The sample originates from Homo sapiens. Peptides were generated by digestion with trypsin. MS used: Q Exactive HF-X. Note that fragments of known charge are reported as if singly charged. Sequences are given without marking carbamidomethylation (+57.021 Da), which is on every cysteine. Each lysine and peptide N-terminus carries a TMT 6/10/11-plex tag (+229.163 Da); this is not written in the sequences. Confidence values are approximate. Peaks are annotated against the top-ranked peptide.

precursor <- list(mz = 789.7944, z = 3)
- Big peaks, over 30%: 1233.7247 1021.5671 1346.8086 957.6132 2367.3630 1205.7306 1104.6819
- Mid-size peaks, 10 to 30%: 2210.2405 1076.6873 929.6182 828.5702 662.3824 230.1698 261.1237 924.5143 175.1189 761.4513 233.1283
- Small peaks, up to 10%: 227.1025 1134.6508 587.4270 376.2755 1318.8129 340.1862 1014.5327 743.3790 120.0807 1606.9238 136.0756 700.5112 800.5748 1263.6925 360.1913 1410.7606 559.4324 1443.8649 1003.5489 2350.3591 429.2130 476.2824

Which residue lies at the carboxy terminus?
That is arginine (R).

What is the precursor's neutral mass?
Multiplying (m/z − 1.00728) by 3 gives a neutral mass of 2366.361 Da.

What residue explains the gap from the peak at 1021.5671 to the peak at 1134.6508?
Observed 113.0837, residue mass 113.0841, matched to leucine or isoleucine (L/I).

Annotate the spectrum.
1233.7247: b6, 1021.5671: y9, 1346.8086: b7, 957.6132: b4, 2367.3630: parent, 1205.7306: a6, 1104.6819: b5, 1076.6873: a5, 929.6182: a4, 828.5702: b3, 662.3824: y6, 230.1698: tag ion, 261.1237: int. PY, 924.5143: y8, 175.1189: y1, 761.4513: y7, 233.1283: int. PY-CO, 1134.6508: y10, 587.4270: b1, 1318.8129: a7, 340.1862: int. ELP, 120.0807: imm. F, 1606.9238: b9, 136.0756: imm. Y, 700.5112: b2, 800.5748: a3, 1263.6925: y11, 360.1913: int. PYV, 1410.7606: y12, 559.4324: a1, 1443.8649: b8, 1003.5489: y9-H2O, 476.2824: y4

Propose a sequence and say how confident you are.
KLQEFELPYVSVTSLR
Match probability: 99%

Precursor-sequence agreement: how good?
Against the calculated m/z of 789.7945, the error is -0.1 ppm.